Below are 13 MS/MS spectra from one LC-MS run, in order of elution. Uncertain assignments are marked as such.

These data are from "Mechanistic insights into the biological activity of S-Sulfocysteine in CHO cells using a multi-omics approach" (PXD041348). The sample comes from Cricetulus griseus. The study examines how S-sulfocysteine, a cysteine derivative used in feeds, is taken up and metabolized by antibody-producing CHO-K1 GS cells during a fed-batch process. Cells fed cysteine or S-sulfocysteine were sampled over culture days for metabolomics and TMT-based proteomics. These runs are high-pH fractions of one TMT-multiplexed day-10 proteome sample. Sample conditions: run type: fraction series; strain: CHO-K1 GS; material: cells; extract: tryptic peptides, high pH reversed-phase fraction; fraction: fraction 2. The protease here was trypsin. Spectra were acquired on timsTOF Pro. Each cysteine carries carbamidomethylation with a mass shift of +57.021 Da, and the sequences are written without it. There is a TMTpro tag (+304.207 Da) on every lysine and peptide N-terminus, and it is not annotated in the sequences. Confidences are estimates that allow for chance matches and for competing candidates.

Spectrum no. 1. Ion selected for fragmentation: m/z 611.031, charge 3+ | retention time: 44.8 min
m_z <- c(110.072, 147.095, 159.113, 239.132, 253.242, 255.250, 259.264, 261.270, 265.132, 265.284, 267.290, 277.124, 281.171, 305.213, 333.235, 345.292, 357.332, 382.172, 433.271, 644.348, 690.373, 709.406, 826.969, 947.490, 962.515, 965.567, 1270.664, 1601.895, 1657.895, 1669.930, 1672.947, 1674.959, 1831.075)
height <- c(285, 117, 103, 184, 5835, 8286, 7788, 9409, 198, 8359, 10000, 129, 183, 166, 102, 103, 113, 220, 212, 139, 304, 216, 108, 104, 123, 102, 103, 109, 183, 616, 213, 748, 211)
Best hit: QQEKEEK, 90%
PTMs: only the fixed ones
Monoisotopic mass: 1830.0669 Da
Matched intensity: 2%
Bond coverage: 3 of 6
Neutral mass: 1830.071 Da
Peaks accounted for:
709.406 → y3
433.271 → b1
690.373 → b3
1831.075 → precursor
305.213 → intact tag

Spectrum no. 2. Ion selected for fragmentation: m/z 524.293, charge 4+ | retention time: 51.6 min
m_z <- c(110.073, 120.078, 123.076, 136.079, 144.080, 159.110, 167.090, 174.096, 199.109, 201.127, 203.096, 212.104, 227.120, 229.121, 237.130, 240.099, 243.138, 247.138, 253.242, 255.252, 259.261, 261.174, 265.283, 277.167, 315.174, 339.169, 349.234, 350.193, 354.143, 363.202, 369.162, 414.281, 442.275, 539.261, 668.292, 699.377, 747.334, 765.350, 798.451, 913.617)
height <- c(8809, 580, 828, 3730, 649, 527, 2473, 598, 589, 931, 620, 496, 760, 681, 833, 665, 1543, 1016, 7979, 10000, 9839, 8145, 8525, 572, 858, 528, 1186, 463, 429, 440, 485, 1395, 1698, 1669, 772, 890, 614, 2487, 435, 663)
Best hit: HQEVVKPEYNSR, 99%
PTMs: only the fixed ones
Monoisotopic mass: 2093.1515 Da
Matched intensity: 22%
Bond coverage: 6 of 11
Neutral mass: 2093.143 Da
Peaks accounted for:
539.261 → y4
668.292 → y5
765.350 → y6
442.275 → b1
699.377 → b3
350.193 → b3(2+)
798.451 → b4
747.334 → y6-H2O
414.281 → a1
110.073 → imm(H)

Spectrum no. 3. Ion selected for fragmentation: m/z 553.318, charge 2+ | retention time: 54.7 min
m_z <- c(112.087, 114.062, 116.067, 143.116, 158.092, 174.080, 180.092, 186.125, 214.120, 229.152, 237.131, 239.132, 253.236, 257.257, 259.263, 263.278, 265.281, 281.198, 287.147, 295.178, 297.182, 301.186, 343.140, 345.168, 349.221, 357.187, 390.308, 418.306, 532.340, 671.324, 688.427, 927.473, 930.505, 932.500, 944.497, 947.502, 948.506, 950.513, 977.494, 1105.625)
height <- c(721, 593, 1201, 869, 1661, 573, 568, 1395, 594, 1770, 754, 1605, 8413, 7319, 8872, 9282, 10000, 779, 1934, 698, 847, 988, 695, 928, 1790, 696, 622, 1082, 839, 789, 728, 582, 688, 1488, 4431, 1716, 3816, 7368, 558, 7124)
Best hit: LNVGNER, 90%
PTMs: only the fixed ones
Monoisotopic mass: 1104.6212 Da
Matched intensity: 14%
Bond coverage: 3 of 6
Neutral mass: 1104.621 Da
Peaks accounted for:
418.306 → b1
532.340 → b2
688.427 → b4
158.092 → y1-NH3
671.324 → y6-NH3
390.308 → a1
1105.625 → precursor
112.087 → imm(R-NH3)

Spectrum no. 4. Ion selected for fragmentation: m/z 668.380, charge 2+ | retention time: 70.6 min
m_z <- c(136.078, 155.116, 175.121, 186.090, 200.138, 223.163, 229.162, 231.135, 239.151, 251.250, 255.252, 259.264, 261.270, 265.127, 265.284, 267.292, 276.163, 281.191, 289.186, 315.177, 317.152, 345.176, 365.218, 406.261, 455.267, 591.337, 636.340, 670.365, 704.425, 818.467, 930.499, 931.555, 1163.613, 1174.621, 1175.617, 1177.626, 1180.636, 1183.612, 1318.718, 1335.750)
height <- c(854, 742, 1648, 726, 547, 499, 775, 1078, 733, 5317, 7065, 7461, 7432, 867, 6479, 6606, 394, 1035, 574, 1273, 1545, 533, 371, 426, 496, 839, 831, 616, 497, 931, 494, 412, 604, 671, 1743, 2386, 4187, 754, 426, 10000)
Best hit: TANINLETR, 90%
PTMs: only the fixed ones
Monoisotopic mass: 1334.7479 Da
Matched intensity: 19%
Bond coverage: 7 of 8
Protein: Cleavage and polyadenylation specificity factor subunit 3 (Cpsf3, A0A8C2LYA8)
Position in protein: 643-651
Neutral mass: 1334.745 Da
Peaks accounted for:
175.121 → y1
276.163 → y2
930.499 → y8
406.261 → b1
591.337 → b3
704.425 → b4
818.467 → b5
931.555 → b6
1335.750 → precursor

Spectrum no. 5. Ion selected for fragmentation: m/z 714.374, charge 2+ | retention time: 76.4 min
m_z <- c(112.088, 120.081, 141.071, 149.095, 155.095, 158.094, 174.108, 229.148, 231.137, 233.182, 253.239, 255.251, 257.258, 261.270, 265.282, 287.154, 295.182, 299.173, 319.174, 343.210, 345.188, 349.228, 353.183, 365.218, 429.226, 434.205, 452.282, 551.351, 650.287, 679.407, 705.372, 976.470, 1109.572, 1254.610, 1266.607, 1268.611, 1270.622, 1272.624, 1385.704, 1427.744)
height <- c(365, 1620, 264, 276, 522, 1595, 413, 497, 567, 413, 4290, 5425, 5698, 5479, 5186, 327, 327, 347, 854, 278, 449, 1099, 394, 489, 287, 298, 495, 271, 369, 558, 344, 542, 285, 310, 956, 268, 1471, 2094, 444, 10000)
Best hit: FVQVSEDSGR, 90%
PTMs: only the fixed ones
Monoisotopic mass: 1426.7377 Da
Matched intensity: 31%
Bond coverage: 6 of 9
Neutral mass: 1426.733 Da
Peaks accounted for:
319.174 → y3
434.205 → y4
650.287 → y6
976.470 → y9
452.282 → b1
551.351 → b2
679.407 → b3
1109.572 → b7
158.094 → y1-NH3
705.372 → precursor-H2O(2+)
1427.744 → precursor
112.088 → imm(R-NH3)
120.081 → imm(F)

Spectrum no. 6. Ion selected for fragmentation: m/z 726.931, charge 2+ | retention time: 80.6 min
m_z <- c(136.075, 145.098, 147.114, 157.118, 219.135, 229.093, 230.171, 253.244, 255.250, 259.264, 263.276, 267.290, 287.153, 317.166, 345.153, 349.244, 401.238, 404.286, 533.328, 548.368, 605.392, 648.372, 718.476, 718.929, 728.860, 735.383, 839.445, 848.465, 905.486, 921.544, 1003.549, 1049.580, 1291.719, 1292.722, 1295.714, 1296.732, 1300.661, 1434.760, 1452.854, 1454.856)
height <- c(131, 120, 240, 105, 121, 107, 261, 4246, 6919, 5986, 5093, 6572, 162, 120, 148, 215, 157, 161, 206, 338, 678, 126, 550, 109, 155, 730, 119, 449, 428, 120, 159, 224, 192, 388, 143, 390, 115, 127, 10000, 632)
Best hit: VESDLGPK, 90%
PTMs: only the fixed ones
Monoisotopic mass: 1451.8481 Da
Matched intensity: 29%
Bond coverage: 5 of 7
Neutral mass: 1451.847 Da
Peaks accounted for:
548.368 → y2
605.392 → y3
718.476 → y4
1049.580 → y7
404.286 → b1
533.328 → b2
735.383 → b4
848.465 → b5
905.486 → b6
1452.854 → precursor

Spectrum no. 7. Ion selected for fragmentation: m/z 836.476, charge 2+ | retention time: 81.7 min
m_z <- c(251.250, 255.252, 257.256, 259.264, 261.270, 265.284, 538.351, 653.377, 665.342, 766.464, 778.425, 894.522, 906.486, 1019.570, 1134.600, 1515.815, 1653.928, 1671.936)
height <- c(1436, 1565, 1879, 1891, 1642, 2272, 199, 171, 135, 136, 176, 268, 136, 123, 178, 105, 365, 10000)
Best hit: EGSSIGAIDSK, 90%
PTMs: only the fixed ones
Monoisotopic mass: 1670.9336 Da
Matched intensity: 51%
Bond coverage: 5 of 10
Neutral mass: 1670.937 Da
Peaks accounted for:
538.351 → y2
653.377 → y3
766.464 → y4
894.522 → y6
665.342 → b4
778.425 → b5
906.486 → b7
1019.570 → b8
1134.600 → b9
1671.936 → precursor

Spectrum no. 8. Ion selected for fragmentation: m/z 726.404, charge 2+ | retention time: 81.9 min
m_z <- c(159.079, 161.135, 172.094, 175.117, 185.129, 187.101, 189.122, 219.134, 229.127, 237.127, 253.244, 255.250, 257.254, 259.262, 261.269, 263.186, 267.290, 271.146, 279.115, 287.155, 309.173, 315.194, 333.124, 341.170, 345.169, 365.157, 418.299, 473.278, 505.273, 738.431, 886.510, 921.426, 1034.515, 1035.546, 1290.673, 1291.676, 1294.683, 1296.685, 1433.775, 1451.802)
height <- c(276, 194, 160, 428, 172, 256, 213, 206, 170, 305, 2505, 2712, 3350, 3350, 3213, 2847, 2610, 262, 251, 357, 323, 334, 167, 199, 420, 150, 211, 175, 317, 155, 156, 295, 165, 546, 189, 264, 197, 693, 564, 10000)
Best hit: LLAESESAATR, 90%
PTMs: only the fixed ones
Monoisotopic mass: 1450.7952 Da
Matched intensity: 29%
Bond coverage: 4 of 10
Neutral mass: 1450.793 Da
Peaks accounted for:
175.117 → y1
505.273 → y5
921.426 → y9
1034.515 → y10
418.299 → b1
1451.802 → precursor

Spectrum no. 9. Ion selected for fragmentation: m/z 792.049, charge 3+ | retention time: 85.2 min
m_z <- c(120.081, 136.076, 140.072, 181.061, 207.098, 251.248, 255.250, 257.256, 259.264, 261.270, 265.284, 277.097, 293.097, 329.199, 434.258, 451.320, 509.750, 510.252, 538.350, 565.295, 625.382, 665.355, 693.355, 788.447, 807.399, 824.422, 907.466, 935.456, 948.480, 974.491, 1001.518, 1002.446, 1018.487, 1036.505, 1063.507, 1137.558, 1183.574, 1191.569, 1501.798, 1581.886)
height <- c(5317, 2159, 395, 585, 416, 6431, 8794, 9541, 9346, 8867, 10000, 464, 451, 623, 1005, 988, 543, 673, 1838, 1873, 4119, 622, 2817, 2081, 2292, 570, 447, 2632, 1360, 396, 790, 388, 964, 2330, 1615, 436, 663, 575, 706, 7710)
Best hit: EMQNQTFQDCYSSK, 99%
PTMs: only the fixed ones
Monoisotopic mass: 2373.1226 Da
Matched intensity: 34%
Bond coverage: 13 of 13
Neutral mass: 2373.125 Da
Peaks accounted for:
451.320 → y1
538.350 → y2
625.382 → y3
788.447 → y4
948.480 → y5
1063.507 → y6
1191.569 → y7
434.258 → b1
565.295 → b2
693.355 → b3
807.399 → b4
935.456 → b5
1036.505 → b6
1183.574 → b7
1018.487 → b6-H2O
665.355 → a3
907.466 → a5
120.081 → imm(F)
136.076 → imm(Y)

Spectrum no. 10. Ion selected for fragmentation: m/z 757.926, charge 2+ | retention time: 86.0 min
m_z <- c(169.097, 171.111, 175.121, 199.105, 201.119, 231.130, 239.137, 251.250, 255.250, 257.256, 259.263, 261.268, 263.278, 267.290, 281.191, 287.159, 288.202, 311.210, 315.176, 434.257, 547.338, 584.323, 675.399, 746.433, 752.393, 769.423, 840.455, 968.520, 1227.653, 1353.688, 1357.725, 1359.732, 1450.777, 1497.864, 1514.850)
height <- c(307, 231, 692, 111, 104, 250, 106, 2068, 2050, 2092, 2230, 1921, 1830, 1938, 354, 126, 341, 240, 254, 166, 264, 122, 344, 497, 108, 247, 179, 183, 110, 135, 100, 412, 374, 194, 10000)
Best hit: EIQAPAPTDIR, 90%
PTMs: only the fixed ones
Monoisotopic mass: 1513.8425 Da
Matched intensity: 43%
Bond coverage: 6 of 10
Protein: U3 small nucleolar RNA-interacting protein 2 (Rrp9, G3H897)
Position in protein: 130-140
Neutral mass: 1513.837 Da
Peaks accounted for:
175.121 → y1
288.202 → y2
769.423 → y7
840.455 → y8
968.520 → y9
434.257 → b1
547.338 → b2
675.399 → b3
746.433 → b4
1227.653 → b9
752.393 → y7-NH3
1514.850 → precursor

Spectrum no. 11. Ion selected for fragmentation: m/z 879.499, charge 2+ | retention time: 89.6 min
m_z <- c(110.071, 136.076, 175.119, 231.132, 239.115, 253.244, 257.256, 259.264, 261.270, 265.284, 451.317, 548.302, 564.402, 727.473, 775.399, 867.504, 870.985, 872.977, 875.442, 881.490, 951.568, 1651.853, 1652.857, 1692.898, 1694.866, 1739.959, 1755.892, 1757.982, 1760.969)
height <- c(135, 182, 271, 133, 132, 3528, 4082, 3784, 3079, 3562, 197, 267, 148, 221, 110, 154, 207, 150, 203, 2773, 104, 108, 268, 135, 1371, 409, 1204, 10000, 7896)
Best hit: ENPETGVYIK, 90%
PTMs: only the fixed ones
Monoisotopic mass: 1756.9856 Da
Matched intensity: 25%
Bond coverage: 5 of 9
Protein: Kinesin-like protein (Kif3c, G3GXQ0)
Position in protein: 169-178
Neutral mass: 1756.983 Da
Peaks accounted for:
451.317 → y1
564.402 → y2
727.473 → y3
548.302 → b2
875.442 → b5
870.985 → precursor-NH3(2+)
1757.982 → precursor
136.076 → imm(Y)

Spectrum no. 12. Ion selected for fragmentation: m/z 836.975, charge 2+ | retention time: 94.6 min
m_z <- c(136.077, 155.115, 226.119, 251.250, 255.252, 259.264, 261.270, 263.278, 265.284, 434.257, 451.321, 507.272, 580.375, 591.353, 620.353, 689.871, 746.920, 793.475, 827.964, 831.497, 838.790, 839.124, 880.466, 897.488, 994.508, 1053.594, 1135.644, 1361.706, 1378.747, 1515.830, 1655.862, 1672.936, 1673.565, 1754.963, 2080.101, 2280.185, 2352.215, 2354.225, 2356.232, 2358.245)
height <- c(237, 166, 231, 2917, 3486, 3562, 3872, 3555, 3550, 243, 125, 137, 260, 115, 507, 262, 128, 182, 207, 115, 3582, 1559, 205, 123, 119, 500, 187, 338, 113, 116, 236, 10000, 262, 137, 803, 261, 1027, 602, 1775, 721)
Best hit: DSLPYNVEK, 90%
PTMs: only the fixed ones
Monoisotopic mass: 1671.9329 Da
Matched intensity: 26%
Bond coverage: 5 of 8
Neutral mass: 1671.935 Da
Peaks accounted for:
451.321 → y1
793.475 → y4
1053.594 → y6
507.272 → b2
620.353 → b3
880.466 → b5
994.508 → b6
827.964 → precursor-H2O(2+)
1672.936 → precursor
136.077 → imm(Y)

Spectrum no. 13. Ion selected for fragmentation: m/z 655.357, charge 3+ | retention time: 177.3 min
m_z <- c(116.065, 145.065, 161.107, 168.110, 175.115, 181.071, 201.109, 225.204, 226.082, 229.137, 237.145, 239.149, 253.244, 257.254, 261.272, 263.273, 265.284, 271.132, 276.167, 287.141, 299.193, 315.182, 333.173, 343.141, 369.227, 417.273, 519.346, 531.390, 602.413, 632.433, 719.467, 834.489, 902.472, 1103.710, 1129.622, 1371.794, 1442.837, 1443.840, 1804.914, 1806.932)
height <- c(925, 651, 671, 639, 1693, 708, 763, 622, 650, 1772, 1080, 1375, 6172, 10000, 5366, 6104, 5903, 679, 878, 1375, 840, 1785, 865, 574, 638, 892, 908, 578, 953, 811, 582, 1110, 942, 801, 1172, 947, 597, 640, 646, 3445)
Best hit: IRVDIVENQAMDTR, 60%
Neutral mass: 1963.049 Da
Peaks accounted for:
276.167 → y2
1371.794 → b9
1442.837 → b10
1443.840 → b10+i